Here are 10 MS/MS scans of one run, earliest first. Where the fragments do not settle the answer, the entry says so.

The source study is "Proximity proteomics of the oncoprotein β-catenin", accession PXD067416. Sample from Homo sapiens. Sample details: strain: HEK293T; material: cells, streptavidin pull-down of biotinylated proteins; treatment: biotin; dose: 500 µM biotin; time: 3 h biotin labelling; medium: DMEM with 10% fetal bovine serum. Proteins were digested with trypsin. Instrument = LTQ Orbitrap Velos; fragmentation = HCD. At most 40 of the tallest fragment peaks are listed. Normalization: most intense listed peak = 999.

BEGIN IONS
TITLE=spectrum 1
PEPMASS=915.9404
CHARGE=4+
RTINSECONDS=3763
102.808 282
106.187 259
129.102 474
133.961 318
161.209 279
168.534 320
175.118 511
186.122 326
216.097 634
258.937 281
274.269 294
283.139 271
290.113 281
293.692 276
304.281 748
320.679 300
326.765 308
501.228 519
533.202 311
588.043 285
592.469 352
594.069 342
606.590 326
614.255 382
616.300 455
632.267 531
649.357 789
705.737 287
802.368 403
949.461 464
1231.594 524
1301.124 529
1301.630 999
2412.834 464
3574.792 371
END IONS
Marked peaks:
y1	175.118
y6	649.357
y9	949.461
y12	1231.594
y12++	616.300
y28++	1301.124
b6	533.202
b7	632.267
b7-H2O	614.255
internal GGT	216.097
internal APN	283.139
y28++ isotope	1301.630
Best hit: MGGTDAVITNVSGSVSSAGRPASASPAPNANADGTKTSR as its M+1 isotope
Assignment confidence: 0.40
Competing matches: MGGTDAVITN(+0.98)VSGSVSSAGRPASASPAPNANADGTKTSR (prob. 0.20); something unlisted (prob. 0.40)
The 1 Da shift has two readings: isotope or deamidation.

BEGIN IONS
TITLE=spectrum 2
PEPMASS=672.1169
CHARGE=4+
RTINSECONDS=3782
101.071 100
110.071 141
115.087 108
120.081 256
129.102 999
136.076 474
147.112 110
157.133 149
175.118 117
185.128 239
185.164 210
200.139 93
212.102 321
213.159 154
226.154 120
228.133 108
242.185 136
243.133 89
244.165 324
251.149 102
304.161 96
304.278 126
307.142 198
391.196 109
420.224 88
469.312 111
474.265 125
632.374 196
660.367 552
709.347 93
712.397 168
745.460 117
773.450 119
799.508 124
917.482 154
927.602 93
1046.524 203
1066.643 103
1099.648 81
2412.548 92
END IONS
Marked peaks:
y1	147.112
y4	474.265
y6	660.367
y7	773.450
b2	242.185
b4	469.312
b5	632.374
b6	745.460
y1-H2O	129.102
b4-H2O++	226.154
internal QVY	391.196
Q immonium	101.071
Y immonium	136.076
Best hit: LKQVYIPNYNKPNPNQISVNNVK as its M+1 isotope
Assignment confidence: 0.60
Competing matches: LKQVYIPNYN(+0.98)KPNPNQISVNNVK (prob. 0.10); LKQVYIPNYNKPNPN(+0.98)QISVNNVK (prob. 0.05); LKQVYIPN(+0.98)YNKPNPNQISVNNVK (prob. 0.05); something unlisted (prob. 0.20)
The 1 Da shift has two readings: isotope or deamidation.

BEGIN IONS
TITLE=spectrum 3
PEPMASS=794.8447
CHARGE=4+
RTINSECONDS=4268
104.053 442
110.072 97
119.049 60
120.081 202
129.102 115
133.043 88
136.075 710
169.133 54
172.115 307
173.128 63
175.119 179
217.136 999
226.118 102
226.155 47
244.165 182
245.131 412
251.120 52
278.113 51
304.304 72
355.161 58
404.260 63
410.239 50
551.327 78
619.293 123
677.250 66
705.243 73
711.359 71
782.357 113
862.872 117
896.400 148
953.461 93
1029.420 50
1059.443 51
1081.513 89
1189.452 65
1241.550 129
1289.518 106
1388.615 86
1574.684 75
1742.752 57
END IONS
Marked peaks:
y1	175.119
y3	404.260
y4	551.327
y5	711.359
y7	953.461
y8	1081.513
y9	1241.550
y10	1388.615
y12	1574.684
y14	1742.752
b2	245.131
y14-H2O++	862.872
a2	217.136
internal PQ	226.118
internal PAGE	355.161
M immonium	104.053
H immonium	110.072
F immonium	120.081
C(cam) immonium	133.043
Best hit: MLMFEC(+57.02)HPQVC(+57.02)PAGEFC(+57.02)QNQC(+57.02)FTKR as its M+1 isotope
Assignment confidence: 0.85
Competing matches: something unlisted (prob. 0.15)
Protein: Histone-lysine N-methyltransferase NSD2 (NSD2, O96028) | Location: 1036-1060 | Stretches of unproven order: M1-L2, M3-C11, P12-A13, G14-E15, N19-Q20, T23-K24

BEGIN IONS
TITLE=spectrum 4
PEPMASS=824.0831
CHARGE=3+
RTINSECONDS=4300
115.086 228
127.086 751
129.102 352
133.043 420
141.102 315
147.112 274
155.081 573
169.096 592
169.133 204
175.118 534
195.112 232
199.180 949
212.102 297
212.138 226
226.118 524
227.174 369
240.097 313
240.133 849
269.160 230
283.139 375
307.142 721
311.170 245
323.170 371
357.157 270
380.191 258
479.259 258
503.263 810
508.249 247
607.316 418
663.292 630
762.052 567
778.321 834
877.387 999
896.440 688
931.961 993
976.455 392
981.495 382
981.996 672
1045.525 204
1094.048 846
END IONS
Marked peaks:
y1	175.118
y16++	896.440
y17++	931.961
y18++	981.495
y19++	1045.525
y20++	1094.048
y21+++	762.052
b4	283.139
b5	380.191
b6	508.249
b7	607.316
internal GGP	212.102
internal PPQ	323.170
C(cam) immonium	133.043
y18++ isotope	981.996
Best hit: AGGPPQVAGAQAAC(+57.02)SEDRMTLLLR as its M+1 isotope
Assignment confidence: 0.90
Protein: Centromere protein H (CENPH, Q9H3R5) | Location: 22-45 | Stretches of unproven order: A1-G3, G9-L23

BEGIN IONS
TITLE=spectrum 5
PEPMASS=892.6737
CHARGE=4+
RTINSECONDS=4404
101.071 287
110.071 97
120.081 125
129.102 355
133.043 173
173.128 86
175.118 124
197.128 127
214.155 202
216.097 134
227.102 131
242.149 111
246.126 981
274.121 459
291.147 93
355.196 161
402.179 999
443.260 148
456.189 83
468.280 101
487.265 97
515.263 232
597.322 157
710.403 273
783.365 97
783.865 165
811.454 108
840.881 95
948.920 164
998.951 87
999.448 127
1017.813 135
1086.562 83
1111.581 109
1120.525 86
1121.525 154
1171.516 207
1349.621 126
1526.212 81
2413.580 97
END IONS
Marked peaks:
y1	175.118
y5++	355.196
y12++	783.365
y13++	840.881
y15++	948.920
y16++	999.448
y19++	1171.516
y25++	1526.212
y25+++	1017.813
b2	274.121
b3	402.179
b4	515.263
b9	1111.581
y10-H2O	1349.621
a1	133.043
a2	246.126
internal LQ-CO	214.155
internal TN	216.097
internal PE	227.102
internal LQ	242.149
internal IPEK	468.280
internal PEKLE	597.322
internal PEKLEL	710.403
Q immonium	101.071
y12++ isotope	783.865
Best hit: C(+57.02)LQIPEKLELTNETSEN(+0.98)PTQSPWC(+57.02)SQYRR as its M+2 isotope
Assignment confidence: 0.70
Competing matches: C(+57.02)LQIPEKLELTNETSENPTQ(+0.98)SPWC(+57.02)SQYRR as its M+2 isotope (prob. 0.10); C(+57.02)LQIPEKLELTNETSENPTQSPWC(+57.02)SQ(+0.98)YRR as its M+2 isotope (prob. 0.10)
Protein: Mitotic checkpoint serine/threonine-protein kinase BUB1 beta (BUB1B, O60566) | Location: 700-728

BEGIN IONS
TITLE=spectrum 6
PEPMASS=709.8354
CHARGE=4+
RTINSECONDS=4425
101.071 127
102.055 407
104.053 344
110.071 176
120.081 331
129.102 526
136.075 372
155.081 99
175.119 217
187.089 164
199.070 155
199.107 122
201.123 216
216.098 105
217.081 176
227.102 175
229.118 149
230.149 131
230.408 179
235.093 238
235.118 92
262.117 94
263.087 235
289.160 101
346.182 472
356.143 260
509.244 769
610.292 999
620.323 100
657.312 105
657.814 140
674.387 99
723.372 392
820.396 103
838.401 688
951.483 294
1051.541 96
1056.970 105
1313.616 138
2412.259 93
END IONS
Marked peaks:
y1	175.119
y2	289.160
y3	346.182
y4	509.244
y5	610.292
y6	723.372
y7	838.401
y8	951.483
b2	263.087
b5	620.323
b11	1313.616
b11++	657.312
b18++	1056.970
y7-H2O	820.396
a2	235.093
internal PG	155.081
internal ES-H2O	199.070
internal PE-CO	199.107
internal LD-CO	201.123
internal ES	217.081
internal PE	227.102
internal LD	229.118
internal TK	230.149
internal FN	262.117
internal PEE	356.143
E immonium	102.055
M immonium	104.053
F immonium	120.081
Y immonium	136.075
b11++ isotope	657.814
Best hit: MMTKKPGMFFNPEESELDLTYGNR as its M+1 isotope
Assignment confidence: 0.90
Protein: Glucose-6-phosphate 1-dehydrogenase (G6PD, P11413) | Location: 404-427 | Stretches of unproven order: T3-K5, P6-N11, P12-E16

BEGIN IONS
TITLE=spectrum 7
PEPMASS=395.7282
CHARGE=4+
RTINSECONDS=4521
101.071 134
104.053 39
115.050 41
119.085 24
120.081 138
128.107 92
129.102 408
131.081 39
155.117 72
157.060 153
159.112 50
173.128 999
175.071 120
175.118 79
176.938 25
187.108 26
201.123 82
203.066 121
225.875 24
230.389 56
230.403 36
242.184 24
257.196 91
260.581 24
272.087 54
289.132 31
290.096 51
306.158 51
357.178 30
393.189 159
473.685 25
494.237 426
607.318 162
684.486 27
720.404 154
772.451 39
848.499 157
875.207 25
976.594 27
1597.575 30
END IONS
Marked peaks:
y1	175.118
y2	306.158
y3	393.189
y4	494.237
y5	607.318
y6	720.404
y7	848.499
y8	976.594
b2	201.123
y2-NH3	289.132
a2	173.128
internal VS-CO	159.112
internal SD-CO	175.071
internal VS	187.108
internal SD	203.066
internal IK	242.184
internal KK	257.196
internal SDS-H2O	272.087
internal SDS	290.096
M immonium	104.053
Best hit: TVSDSIKKLITSMR as its M+1 isotope
Assignment confidence: 0.99
Protein: Talin-1 (TLN1, Q9Y490) | Location: 1639-1652 | Stretches of unproven order: T1-V2, S3-I6

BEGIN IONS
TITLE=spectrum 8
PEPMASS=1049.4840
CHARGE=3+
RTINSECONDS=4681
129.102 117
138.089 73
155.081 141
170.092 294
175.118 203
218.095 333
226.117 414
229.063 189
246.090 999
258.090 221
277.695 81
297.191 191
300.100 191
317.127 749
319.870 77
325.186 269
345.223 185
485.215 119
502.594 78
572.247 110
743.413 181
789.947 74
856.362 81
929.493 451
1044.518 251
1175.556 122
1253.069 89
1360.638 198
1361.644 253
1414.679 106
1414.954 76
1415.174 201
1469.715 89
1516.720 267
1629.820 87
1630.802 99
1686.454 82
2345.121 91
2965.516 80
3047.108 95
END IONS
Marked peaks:
y1	175.118
y3	345.223
y7	743.413
y8	929.493
y9	1044.518
y10	1175.556
y12	1360.638
y14	1516.720
y15	1629.820
y27++	1414.679
b2	246.090
b3	317.127
b2-NH3	229.063
b3-NH3	300.100
a2	218.095
internal PG	155.081
internal APG	226.117
internal PGAV	325.186
internal PGAVC(+57.02)	485.215
internal PGAVC(+57.02)S	572.247
y12 isotope	1361.644
y27++ isotope	1415.174
Best hit: NMAPGAVC(+57.02)SPGESKELGVGQMDWGNNLGLR as its M+2 isotope
Assignment confidence: 0.80
Competing matches: NMAPGAVC(+57.02)SPGESKELGVGQ(+0.98)MDWGNNLGLR as its M+1 isotope (prob. 0.05)
The 1 Da shift has two readings: isotope or deamidation.
Protein: 182 kDa tankyrase-1-binding protein (TNKS1BP1, Q9C0C2) | Location: 1289-1318

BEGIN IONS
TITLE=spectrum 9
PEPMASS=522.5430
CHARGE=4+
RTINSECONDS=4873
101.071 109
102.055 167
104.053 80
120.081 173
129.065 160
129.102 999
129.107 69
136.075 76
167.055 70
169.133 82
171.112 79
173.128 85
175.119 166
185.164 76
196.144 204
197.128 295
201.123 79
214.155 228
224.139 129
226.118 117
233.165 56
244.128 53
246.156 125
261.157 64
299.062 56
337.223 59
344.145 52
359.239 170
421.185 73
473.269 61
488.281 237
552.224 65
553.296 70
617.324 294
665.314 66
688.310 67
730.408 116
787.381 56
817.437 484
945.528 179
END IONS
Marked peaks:
y1	175.119
y2	246.156
y3	359.239
y4	488.281
y5	617.324
y6	730.408
y7	817.437
y8	945.528
y8++	473.269
b2-H2O	224.139
b3-H2O	337.223
b5-H2O	553.296
a1	101.071
a2	214.155
internal SI-CO	173.128
internal SI	201.123
internal DK	244.128
internal DDL	344.145
E immonium	102.055
Best hit: QIITDKDDLVKSIEELAR as its M+1 isotope
Assignment confidence: 0.90
Protein: Vacuolar protein sorting-associated protein 37A (VPS37A, Q8NEZ2) | Location: 264-281 | Stretches of unproven order: Q1-V10

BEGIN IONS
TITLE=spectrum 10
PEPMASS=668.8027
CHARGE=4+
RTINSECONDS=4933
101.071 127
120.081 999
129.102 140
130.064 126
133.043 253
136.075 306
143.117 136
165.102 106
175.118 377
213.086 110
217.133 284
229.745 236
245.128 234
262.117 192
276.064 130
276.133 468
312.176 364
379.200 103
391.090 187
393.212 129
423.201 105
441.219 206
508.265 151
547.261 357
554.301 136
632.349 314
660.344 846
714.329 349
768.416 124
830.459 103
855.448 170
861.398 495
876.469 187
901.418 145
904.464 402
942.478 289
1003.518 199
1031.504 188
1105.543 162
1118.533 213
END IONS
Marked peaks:
y1	175.118
y2	312.176
y3	441.219
y4	554.301
y5	714.329
y6	861.398
y8	1031.504
y9	1118.533
b4	547.261
b5	660.344
b6++	379.200
b7	904.464
b8	1003.518
a1	101.071
a5	632.349
a7	876.469
internal PF-CO	217.133
internal PF	245.128
internal C(+57.02)D	276.064
internal C(+57.02)DD	391.090
F immonium	120.081
C(cam) immonium	133.043
Best hit: QRDFLPFVC(+57.02)DDC(+57.02)SGIFC(+57.02)LEHR as its M+1 isotope
Assignment confidence: 0.99
Protein: AN1-type zinc finger protein 1 (ZFAND1, Q8TCF1) | Location: 17-37 | Stretches of unproven order: Q1-F4, C9-C12, G14-I15